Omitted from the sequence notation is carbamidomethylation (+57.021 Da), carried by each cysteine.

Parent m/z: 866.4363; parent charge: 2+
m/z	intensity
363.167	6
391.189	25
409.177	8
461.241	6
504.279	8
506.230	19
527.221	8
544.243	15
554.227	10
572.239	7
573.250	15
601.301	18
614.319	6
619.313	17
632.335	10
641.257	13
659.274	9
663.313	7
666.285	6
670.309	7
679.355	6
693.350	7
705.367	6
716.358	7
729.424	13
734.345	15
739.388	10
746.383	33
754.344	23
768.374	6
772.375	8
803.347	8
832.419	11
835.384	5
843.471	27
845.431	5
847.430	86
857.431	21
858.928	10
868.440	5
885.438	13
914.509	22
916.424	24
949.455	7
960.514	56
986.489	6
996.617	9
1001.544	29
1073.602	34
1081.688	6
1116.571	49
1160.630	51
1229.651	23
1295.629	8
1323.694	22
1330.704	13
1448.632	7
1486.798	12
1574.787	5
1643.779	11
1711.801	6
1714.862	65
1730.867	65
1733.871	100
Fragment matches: 391.189 is y3, 409.177 is b4, 504.279 is y4, 544.243 is a5, 554.227 is b5-H2O, 572.239 is b5, 614.319 is y5-H2O, 632.335 is y5, 641.257 is b6-H2O, 659.274 is b6, 746.383 is y6, 754.344 is b7-H2O, 847.430 is y7, 857.431 is precursor-H2O++, 885.438 is b8, 960.514 is y8, 986.489 is b9, 1073.602 is y9, 1160.630 is y10, 1323.694 is y11
Ranked matches:
1. SGTYYSLLTNQLSER | 99%
Modified residues: none
Monoisotopic mass: 1730.8475 Da
Share of listed intensity explained: 39%
Bond coverage: 9 of 14
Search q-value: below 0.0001
Observed mass: 1730.858 Da
Residues whose order the peaks leave open: S1-Y4, S13-R15

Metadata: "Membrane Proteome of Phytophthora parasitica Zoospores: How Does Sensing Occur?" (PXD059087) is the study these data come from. The sample was obtained from Phytophthora nicotianae. Conditions of this sample: material: zoospore flagella membrane fraction; time: zoospore stage; medium: V8 liquid medium, then 2% water agar for 7 days, zoospores released in water; extract: membrane-enriched (Mem-PER), SDS-PAGE gel band in-gel tryptic digest. Digestion: trypsin. The experiment used timsTOF Pro as its mass spectrometer.